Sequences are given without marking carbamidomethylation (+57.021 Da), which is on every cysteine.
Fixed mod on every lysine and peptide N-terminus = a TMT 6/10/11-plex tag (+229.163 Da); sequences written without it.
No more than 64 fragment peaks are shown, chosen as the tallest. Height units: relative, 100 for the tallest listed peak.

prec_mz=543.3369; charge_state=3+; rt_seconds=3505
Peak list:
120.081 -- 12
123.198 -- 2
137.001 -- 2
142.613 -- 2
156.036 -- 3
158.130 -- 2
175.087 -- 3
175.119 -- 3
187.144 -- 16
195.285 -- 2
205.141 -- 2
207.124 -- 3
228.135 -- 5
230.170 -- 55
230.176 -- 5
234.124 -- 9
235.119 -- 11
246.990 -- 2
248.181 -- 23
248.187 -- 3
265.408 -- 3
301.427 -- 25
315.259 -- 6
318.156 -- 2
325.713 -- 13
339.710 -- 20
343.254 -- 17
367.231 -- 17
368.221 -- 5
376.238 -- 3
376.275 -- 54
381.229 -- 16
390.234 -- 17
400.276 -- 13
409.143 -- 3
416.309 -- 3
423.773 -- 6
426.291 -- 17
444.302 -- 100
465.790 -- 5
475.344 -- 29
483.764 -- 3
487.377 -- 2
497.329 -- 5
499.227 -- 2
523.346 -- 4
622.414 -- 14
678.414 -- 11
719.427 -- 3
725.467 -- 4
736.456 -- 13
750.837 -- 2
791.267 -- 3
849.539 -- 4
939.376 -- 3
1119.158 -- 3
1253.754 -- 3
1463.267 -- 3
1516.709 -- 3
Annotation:
376.275,y(1)
475.344,y(2)
622.414,y(3)
736.456,y(4)
849.539,y(5)
343.254,b(1)
444.302,b(2)
678.414,b(4)
339.710,b(4) 2+
390.234,b(5) 2+
719.427,y(4)-NH3
426.291,b(2)-H2O
523.346,b(3)-H2O
381.229,b(5)-H2O 2+
315.259,a(1)
416.309,a(2)
207.124,internal-PH-CO
228.135,internal-LN
235.119,internal-PH
120.081,immonium F
230.170,whole tag
Ranking:
#1 ITPHTLNFVK: secure
PTMs: only the fixed ones; Precursor mass error: +1.6 ppm; Matched intensity: 66%; Bonds covered: 8 of 9; Residues whose order the peaks leave open: P3-H4

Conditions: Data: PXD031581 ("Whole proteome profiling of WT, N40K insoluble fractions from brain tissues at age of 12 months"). Species of origin: Mus musculus. Conditions of this sample: run type: fraction series; material: hippocampus; time: 12 months of age; extract: RIPA-insoluble fraction (8 M urea, 2% SDS); tmt mix: wild type and N40K transgenic; fraction: 33. Digest: trypsin. Instrument: Q Exactive HF (fragmentation by HCD).